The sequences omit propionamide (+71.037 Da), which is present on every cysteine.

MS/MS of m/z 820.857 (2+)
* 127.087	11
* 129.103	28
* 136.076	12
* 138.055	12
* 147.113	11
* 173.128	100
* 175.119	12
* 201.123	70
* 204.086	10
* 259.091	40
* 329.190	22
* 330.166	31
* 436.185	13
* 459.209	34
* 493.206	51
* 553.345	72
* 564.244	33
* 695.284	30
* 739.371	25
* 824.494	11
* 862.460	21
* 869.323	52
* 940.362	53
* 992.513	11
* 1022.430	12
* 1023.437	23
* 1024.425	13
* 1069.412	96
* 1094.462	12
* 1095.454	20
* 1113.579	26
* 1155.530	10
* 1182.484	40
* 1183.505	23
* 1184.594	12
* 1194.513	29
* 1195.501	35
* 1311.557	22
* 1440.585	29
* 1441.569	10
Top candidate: TVEEIEACMAGCDK 0.90
Modifications: only the fixed ones
Explained intensity: 62%
Backbone bonds with an ion: 11 of 13
Organism: Homo sapiens
Ions assigned: {"a2": 173.128, "y9": 1069.412, "b2": 201.123, "y8": 940.362, "y7": 869.323, "y4": 493.206, "y10": 1182.484, "int EE": 259.091, "b4": 459.209, "y5": 564.244, "b3": 330.166, "y6": 695.284, "y12": 1440.585, "y1-H2O": 129.103, "y11": 1311.557, "y3": 436.185, "y1": 147.113}

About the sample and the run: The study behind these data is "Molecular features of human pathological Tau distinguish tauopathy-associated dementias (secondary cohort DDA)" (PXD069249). The sample was sourced from Homo sapiens. Sample conditions: material: brain tissue, Brodmann area 39; extract: sarkosyl-insoluble fraction; clinical group: progressive supranuclear palsy. The digest was prepared with trypsin. Instrument = Q Exactive HF; fragmentation = HCD.